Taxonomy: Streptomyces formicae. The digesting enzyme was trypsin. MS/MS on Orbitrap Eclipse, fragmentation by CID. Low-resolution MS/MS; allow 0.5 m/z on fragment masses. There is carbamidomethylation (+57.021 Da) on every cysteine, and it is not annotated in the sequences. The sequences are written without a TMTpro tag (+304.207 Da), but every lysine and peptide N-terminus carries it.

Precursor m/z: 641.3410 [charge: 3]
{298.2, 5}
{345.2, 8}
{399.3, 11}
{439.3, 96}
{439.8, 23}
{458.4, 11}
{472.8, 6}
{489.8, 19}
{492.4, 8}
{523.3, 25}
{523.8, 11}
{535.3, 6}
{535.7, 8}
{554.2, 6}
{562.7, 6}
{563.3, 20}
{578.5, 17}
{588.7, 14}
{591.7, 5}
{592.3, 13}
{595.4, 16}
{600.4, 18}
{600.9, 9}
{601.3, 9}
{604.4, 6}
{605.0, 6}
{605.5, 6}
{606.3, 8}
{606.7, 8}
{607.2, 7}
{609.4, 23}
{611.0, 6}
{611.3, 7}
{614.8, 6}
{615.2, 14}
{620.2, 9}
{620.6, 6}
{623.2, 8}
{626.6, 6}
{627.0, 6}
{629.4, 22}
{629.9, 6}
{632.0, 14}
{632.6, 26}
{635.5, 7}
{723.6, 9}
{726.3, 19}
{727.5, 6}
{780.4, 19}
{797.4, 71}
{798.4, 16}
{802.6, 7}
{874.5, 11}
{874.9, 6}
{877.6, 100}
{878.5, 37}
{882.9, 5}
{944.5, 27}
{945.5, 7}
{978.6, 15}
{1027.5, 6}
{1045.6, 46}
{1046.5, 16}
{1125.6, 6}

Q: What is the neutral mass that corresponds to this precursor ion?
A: (m/z − 1.00728) × 3 = 1921.001 Da.

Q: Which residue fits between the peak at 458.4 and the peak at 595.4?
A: The peaks are 137.0 apart, matching histidine (H) with residue mass 137.1.

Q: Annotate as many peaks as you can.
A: 345.2 -> y3+ +AVR | 458.4 -> y4+ +L | 595.4 -> y5+ +H | 723.6 -> y6+ +Q | 877.6 -> y8+ +PG | 439.3 -> y8++ | 978.6 -> y9+ +T | 489.8 -> y9++ | 1125.6 -> y10+ +F | 726.3 -> b3+ +EEY | 797.4 -> b4+ +A | 944.5 -> b5+ +F | 1045.6 -> b6+ +T | 600.4 -> b8++ +PG | 874.5 -> b13++ | 1027.5 -> b6-H2O+ | 535.3 -> a2+ | 563.3 -> b2+ or y10++ | 780.4 -> y7+ or b11-H2O++ | 727.5 -> b3+ isotope | 798.4 -> b4+ isotope | 878.5 -> y8+ isotope | 945.5 -> b5+ isotope | 1046.5 -> b6+ isotope

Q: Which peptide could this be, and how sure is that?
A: EEYAFTPGQHLAVR
Estimated probability: 99%

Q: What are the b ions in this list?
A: b3, b4, b5, b6, b8 and b13.

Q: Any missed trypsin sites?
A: None were missed.